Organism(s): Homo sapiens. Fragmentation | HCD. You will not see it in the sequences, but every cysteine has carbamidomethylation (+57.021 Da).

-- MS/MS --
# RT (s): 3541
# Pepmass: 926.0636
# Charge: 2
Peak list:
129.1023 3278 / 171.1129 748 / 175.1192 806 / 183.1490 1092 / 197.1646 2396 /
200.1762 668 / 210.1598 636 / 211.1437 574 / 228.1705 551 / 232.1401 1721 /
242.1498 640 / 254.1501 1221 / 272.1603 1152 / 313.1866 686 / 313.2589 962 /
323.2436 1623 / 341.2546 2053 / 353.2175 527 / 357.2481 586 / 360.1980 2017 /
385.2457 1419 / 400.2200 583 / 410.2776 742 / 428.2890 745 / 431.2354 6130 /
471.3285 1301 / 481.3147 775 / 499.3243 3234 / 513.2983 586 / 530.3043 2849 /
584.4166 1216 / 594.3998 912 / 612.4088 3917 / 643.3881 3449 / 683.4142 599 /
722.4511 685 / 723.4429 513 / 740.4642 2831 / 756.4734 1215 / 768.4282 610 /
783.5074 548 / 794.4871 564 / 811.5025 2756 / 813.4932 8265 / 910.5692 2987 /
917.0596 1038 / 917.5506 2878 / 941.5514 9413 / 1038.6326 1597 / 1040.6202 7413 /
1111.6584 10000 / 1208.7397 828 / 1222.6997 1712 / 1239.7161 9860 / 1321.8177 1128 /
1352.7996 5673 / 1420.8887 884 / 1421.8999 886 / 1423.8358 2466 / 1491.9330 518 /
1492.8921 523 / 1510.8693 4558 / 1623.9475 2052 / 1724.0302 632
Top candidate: KVLSALQAVQGLLVAQGR [0.99]
Modified residues: none
Elemental formula: C82H147N25O23
Precursor mass error: +1.3 ppm
Explained intensity: 92%
Protein: Angiotensinogen (AGT, P01019)
Taxon: Homo sapiens
Observed mass: 1850.113 Da
Residues the ladder does not order: K1-V2
Interpreted peaks: 171.1129 -> int. AV | 175.1192 -> y1 | 200.1762 -> a2 | 210.1598 -> b2-H2O | 211.1437 -> b2-NH3 | 228.1705 -> b2 | 232.1401 -> y2 | 242.1498 -> int. LQ | 254.1501 -> int. LSA-H2O | 272.1603 -> int. LSA | 313.1866 -> int. ALQ | 313.2589 -> a3 | 323.2436 -> b3-H2O | 341.2546 -> b3 | 360.1980 -> y3 | 385.2457 -> int. LSAL | 400.2200 -> int. SALQ | 410.2776 -> b4-H2O | 428.2890 -> b4 | 431.2354 -> y4 | 471.3285 -> a5 | 481.3147 -> b5-H2O | 499.3243 -> b5 | 530.3043 -> y5 | 584.4166 -> a6 | 594.3998 -> b6-H2O | 612.4088 -> b6 | 643.3881 -> y6 | 722.4511 -> b7-H2O | 723.4429 -> b7-NH3 | 740.4642 -> b7 | 756.4734 -> y7 | 783.5074 -> a8 | 811.5025 -> b8 | 813.4932 -> y8 | 910.5692 -> b9 | 917.0596 -> p-H2O++ | 917.5506 -> p-NH3++ | 941.5514 -> y9 | 1038.6326 -> b10 | 1040.6202 -> y10 | 1111.6584 -> y11 | 1208.7397 -> b12 | 1222.6997 -> y12-NH3 | 1239.7161 -> y12 | 1321.8177 -> b13 | 1352.7996 -> y13 | 1420.8887 -> b14 | 1421.8999 -> b14 isotope | 1423.8358 -> y14 | 1491.9330 -> b15 | 1510.8693 -> y15 | 1623.9475 -> y16